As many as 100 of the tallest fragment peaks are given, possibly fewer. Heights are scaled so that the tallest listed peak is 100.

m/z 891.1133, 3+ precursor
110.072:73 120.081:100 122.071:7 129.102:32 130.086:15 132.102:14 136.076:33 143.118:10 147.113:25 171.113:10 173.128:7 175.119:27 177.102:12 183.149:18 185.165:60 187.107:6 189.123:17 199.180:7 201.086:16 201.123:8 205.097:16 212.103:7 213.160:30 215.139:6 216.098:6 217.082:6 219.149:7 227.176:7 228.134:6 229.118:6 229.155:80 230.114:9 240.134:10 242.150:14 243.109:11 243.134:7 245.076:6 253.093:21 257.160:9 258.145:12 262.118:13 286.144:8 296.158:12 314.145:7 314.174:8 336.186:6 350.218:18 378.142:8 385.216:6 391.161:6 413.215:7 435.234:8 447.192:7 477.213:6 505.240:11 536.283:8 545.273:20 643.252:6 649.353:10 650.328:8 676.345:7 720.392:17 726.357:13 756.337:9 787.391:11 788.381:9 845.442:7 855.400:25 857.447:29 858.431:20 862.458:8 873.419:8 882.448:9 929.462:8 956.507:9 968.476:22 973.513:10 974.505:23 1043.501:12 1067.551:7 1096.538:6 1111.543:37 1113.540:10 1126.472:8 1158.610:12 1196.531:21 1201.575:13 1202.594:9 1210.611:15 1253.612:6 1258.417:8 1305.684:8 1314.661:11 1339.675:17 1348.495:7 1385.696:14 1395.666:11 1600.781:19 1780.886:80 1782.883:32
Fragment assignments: y1 = 175.119, y3 = 435.234, y4 = 536.283, y5 = 650.328, y6 = 787.391, y7 = 858.431, y8 = 929.462, y9 = 1043.501, y11 = 1201.575, y12 = 1314.661, y13 = 1385.696, y15 = 1600.781, b2 = 213.160, y10-H2O = 1096.538, b15-H2O = 1339.675, a2 = 185.165, int VAG = 228.134, int AVS-H2O = 240.134, int AGGG = 243.109, int AVS = 258.145, int AVEM(+15.99) = 447.192, H immonium = 110.072, Y immonium = 136.076
Best candidate: LVAGGGAVEM(+15.99)AVSQALSANAAHNTPYR - confident, 99%
Modified residues: oxidation on M10
Elemental formula: C113H183N35O38S
Calculated mass: 2670.3184 Da
Precursor error: -0.1 ppm
Matched intensity: 27%
Backbone bonds with an ion: 13 of 26
Source protein: T-complex protein 1 subunit gamma (LOC118274007, A0A2H1VVJ7)
Protein's organism: Spodoptera frugiperda
Precursor neutral mass: 2670.318 Da
Another precursor seems to contribute: VIHDNFEIVEGLM(+15.99)TTVHATTATQK/3 at m/z 891.12, with y1 = 147.113, b3 = 350.218, y6 = 649.353, y7 = 720.392, b6 = 726.357, b7 = 855.400, y8 = 857.447, b9 = 1067.551, y11 = 1158.610, b11 = 1253.612

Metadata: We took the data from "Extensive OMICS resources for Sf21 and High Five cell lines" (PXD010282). The study's record names Spodoptera frugiperda and Trichoplusia ni. Sample details: strain: Sf21; material: cells; extract: tryptic peptides, high pH reversed-phase prefractionated; method: MaxQuant Andromeda peak list, HCD FTMS. Protease for the digest: trypsin. Processing: isotope clusters collapsed and converted to charge 1; other peaks left as measured.